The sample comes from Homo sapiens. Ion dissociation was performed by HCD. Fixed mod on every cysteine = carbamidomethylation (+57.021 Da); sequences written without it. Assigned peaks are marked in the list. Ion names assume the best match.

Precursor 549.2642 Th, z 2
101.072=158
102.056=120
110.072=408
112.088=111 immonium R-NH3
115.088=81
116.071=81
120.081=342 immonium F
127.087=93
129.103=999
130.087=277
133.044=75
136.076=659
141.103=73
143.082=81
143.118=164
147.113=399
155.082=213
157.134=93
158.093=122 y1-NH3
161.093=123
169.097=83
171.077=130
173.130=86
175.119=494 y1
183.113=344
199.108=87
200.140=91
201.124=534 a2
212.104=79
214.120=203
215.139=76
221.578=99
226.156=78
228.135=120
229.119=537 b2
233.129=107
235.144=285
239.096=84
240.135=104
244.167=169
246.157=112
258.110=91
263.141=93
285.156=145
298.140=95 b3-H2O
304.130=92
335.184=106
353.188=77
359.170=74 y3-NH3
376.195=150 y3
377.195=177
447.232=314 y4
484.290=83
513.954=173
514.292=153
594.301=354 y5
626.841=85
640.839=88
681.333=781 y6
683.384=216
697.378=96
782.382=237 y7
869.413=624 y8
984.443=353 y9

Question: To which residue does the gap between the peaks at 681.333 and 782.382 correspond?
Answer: A difference of 101.049 is observed; it matches threonine (T), residue mass 101.048.

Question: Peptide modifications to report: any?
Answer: No reportable modification.

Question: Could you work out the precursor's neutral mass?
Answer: 1096.514 Da, obtained as 2 × (m/z − 1.00728).

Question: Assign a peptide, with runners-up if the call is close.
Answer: LDSTSFANSR (prob. 99%)

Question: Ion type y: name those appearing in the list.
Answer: y1, y3, y4, y5, y6, y7, y8 and y9.